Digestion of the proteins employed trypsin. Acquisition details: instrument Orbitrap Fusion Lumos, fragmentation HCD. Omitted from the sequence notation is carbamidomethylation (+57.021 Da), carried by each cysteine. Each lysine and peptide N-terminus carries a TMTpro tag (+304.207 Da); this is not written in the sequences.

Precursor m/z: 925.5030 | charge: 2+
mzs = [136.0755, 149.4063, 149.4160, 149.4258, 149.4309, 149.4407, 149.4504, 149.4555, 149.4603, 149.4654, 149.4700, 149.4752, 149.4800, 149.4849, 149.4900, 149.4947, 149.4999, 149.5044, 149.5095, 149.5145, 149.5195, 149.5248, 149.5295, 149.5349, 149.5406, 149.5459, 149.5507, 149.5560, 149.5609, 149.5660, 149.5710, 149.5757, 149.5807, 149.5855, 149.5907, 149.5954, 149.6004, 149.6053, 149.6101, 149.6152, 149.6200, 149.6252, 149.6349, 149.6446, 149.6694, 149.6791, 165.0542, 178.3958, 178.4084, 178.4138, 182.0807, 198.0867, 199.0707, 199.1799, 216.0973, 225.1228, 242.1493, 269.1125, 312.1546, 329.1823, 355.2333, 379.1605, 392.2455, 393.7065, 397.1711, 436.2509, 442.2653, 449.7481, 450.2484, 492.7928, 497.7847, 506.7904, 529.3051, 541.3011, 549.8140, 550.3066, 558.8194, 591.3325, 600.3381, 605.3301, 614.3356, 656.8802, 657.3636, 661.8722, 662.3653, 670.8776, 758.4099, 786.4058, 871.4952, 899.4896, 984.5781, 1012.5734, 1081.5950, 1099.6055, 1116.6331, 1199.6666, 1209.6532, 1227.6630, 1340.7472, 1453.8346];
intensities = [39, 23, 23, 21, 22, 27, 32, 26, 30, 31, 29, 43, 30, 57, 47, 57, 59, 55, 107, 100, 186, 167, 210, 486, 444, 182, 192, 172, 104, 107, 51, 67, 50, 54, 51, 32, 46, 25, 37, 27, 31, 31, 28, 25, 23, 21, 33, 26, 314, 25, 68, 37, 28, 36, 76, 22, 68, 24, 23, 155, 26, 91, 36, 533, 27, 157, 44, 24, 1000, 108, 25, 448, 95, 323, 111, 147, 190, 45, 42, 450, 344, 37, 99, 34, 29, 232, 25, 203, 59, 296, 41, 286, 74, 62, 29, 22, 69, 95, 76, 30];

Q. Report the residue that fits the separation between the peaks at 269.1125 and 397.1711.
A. Delta = 128.0586; match: glutamine (Q) (residue mass 128.0586).

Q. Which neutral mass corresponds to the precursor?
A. 1848.991 Da [(m/z − 1.00728) × 2].

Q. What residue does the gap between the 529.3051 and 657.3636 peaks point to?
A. The match is glutamine (Q): gap 128.0585, residue mass 128.0586.

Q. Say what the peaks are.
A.
m/z 182.0807: y1
m/z 269.1125: y2
m/z 397.1711: y3
m/z 392.2455: b1
m/z 529.3051: b2
m/z 657.3636: b3
m/z 786.4058: b4
m/z 899.4896: b5
m/z 1012.5734: b6
m/z 506.7904: b6 2+
m/z 1099.6055: b7
m/z 550.3066: b7 2+
m/z 1227.6630: b8
m/z 614.3356: b8 2+
m/z 1340.7472: b9
m/z 670.8776: b9 2+
m/z 1453.8346: b10
m/z 379.1605: y3-H2O
m/z 605.3301: y5-H2O
m/z 497.7847: b6-H2O 2+
m/z 1081.5950: b7-H2O
m/z 541.3011: b7-H2O 2+
m/z 1209.6532: b8-H2O
m/z 661.8722: b9-H2O 2+
m/z 662.3653: b9-NH3 2+
m/z 758.4099: a4
m/z 871.4952: a5
m/z 984.5781: a6
m/z 1199.6666: a8
m/z 329.1823: int ISQ
m/z 355.2333: int QLL
m/z 442.2653: int LISQ
m/z 136.0755: imm(Y)

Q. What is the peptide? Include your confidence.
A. SHQELISQLLQSY, probability 99%